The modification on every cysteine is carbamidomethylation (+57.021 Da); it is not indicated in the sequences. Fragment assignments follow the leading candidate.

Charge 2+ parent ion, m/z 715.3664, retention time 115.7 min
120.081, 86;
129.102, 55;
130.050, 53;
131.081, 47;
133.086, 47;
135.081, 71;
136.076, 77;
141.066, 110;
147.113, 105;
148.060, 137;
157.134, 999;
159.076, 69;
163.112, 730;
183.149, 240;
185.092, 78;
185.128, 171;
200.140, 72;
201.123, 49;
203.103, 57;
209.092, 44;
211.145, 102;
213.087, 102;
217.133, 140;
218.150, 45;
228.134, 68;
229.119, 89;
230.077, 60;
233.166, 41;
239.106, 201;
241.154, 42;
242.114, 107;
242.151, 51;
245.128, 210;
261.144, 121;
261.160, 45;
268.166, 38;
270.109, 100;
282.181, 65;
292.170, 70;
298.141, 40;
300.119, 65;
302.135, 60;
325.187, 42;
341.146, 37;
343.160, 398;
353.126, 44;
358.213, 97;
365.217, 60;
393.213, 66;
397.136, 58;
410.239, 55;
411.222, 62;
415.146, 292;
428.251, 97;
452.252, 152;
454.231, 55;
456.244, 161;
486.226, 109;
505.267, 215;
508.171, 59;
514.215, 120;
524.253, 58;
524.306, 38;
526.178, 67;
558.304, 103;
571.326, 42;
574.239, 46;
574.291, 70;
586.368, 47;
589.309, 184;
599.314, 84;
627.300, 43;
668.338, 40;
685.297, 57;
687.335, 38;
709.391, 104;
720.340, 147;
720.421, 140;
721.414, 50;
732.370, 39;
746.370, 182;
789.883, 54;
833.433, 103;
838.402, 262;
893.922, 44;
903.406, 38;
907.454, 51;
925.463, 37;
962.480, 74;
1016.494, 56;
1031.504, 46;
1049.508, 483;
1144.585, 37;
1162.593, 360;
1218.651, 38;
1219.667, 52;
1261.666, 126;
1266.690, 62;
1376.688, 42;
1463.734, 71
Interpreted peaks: b3 = 343.16 | y4 = 505.27 | y7 = 746.37 | b4 = 456.24 | y1 = 148.06 | y2 = 261.14 | a4 = 428.25 | b2 = 229.12 | imm. F = 120.08 | y5-H2O = 574.29 | y1-H2O = 130.05 | b9-H2O = 907.45 | a2 = 201.12 | b9 = 925.46
Leading candidate: IDNLIDPGSPFLE, 0.99
Formula: C65H100N14O22 | Calculated mass: 1428.7137 Da | Intensity explained: 16% | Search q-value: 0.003 | From protein: Methylcrotonoyl-CoA carboxylase beta chain, mitochondrial (MCCC2, Q9HCC0) | Residues: 87-99 | Peptide ends: one end was not made by the enzyme

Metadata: The origin of the sample is Homo sapiens. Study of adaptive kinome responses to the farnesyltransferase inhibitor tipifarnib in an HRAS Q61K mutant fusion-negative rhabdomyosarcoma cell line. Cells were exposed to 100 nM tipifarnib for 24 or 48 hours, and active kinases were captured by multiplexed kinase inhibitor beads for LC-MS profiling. Cell lysates (1 mg protein) enriched on multiplexed kinase inhibitor beads, eluted, reduced/alkylated, trypsin digested, C18 desalted; 120-min nanoLC gradient on 25 cm EASY-Spray C18, Orbitrap Exploris 480 DDA HCD. Conditions of this sample: strain: SMS-CTR; material: rhabdomyosarcoma cell line; genotype: HRAS Q61K mutant; extract: multiplexed kinase inhibitor bead enrichment. The digestion used trypsin. Which fragmentation method? HCD.